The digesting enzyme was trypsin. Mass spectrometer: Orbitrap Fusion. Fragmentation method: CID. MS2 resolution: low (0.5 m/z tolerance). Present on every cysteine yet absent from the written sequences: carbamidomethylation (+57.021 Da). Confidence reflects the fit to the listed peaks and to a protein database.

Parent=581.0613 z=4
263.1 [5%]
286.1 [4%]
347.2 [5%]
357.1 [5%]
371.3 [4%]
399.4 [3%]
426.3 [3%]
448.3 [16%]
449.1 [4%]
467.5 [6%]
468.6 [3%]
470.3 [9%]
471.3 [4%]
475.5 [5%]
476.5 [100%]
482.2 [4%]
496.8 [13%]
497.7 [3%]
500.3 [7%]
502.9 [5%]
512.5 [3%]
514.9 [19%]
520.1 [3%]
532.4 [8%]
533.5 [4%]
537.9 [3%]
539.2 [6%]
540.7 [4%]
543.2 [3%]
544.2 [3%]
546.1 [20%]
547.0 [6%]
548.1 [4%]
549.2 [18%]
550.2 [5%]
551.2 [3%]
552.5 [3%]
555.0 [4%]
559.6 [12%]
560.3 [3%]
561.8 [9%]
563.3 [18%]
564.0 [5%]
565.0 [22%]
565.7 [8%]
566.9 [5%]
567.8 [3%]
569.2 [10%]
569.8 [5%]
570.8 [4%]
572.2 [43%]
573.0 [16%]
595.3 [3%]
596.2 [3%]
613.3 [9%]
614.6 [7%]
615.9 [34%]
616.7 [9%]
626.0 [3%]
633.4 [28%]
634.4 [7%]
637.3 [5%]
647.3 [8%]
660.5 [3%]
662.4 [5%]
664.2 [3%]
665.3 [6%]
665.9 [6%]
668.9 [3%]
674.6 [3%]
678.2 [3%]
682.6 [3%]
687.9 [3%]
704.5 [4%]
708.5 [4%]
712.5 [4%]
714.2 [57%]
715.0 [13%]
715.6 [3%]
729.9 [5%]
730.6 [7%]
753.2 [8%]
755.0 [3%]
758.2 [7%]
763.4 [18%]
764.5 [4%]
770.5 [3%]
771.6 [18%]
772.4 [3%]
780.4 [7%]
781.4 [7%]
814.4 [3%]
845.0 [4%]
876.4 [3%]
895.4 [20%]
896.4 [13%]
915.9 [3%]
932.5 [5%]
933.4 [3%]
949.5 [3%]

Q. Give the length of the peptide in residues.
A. Residues: 20.

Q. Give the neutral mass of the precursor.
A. Multiplying (m/z − 1.00728) by 4 gives a neutral mass of 2320.216 Da.

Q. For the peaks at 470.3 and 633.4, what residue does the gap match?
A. The step is 163.1; tyrosine (Y) has residue mass 163.1 and matches it.

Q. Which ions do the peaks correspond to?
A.
- 263.1: y2
- 572.2: y10²⁺
- 615.9: y11²⁺
- 714.2: y13²⁺
- 476.5: y13³⁺
- 470.3: b4
- 633.4: b5
- 895.4: b7
- 448.3: b7²⁺
- 496.8: b8²⁺
- 514.9: y14³⁺ or b14-H2O³⁺
- 771.6: y14²⁺ or b14-H2O²⁺
- 471.3: b4 13C
- 896.4: b7 13C

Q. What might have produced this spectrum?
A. KVEIYFDPVSGKPVKEEIED
Confidence in the match: confident, 99%

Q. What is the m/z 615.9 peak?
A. m/z 615.9 represents y11²⁺, namely the last 11 residues (SGKPVKEEIED), charge 2+.

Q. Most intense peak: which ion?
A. The peak at m/z 476.5 is the ion y13³⁺, which here means the last 13 residues (PVSGKPVKEEIED), charge 3+.